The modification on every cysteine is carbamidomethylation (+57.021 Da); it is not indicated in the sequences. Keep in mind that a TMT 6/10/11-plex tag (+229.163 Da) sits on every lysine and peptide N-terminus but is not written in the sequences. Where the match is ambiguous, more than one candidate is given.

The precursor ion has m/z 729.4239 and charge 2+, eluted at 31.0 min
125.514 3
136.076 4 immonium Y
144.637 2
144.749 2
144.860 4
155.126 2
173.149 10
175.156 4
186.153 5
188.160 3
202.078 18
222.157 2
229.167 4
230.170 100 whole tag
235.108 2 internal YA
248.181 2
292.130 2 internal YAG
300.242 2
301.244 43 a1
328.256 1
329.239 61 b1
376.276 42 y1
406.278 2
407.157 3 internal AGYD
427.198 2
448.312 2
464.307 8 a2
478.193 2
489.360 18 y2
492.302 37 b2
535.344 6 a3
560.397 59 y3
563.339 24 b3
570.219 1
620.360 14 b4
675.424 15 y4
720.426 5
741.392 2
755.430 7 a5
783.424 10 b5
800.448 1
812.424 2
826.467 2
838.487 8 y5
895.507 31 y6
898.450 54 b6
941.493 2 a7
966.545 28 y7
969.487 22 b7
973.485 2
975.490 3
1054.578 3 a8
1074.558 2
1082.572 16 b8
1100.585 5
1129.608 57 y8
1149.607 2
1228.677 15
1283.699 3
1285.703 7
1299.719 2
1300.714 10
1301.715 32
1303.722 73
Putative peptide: VYAGYDALK
Confidence: secure
PTMs: only the fixed ones; Elemental formula: C63[13C]8H110N12[15N]2O18; Monoisotopic mass: 1456.8332 Da; Matched intensity: 74%; Backbone bonds with an ion: 8 of 8; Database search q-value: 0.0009; From protein: SDR family NAD(P)-dependent oxidoreductase (EU348_19190, A0A411DS69); Observed mass: 1456.833 Da; Residues whose order the peaks leave open: none

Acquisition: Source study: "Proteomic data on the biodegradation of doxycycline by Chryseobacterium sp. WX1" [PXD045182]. Sample: Chryseobacterium sp. P567. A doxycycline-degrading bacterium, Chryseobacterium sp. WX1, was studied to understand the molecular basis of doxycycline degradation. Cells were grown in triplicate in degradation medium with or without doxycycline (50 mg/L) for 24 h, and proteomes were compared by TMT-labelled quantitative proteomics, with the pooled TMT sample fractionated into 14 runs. Sample details: strain: WX1; material: cells; time: 24 h; medium: doxycycline degradation medium. Proteins were digested with trypsin. Instrument: Orbitrap Exploris 480 (fragmentation by HCD).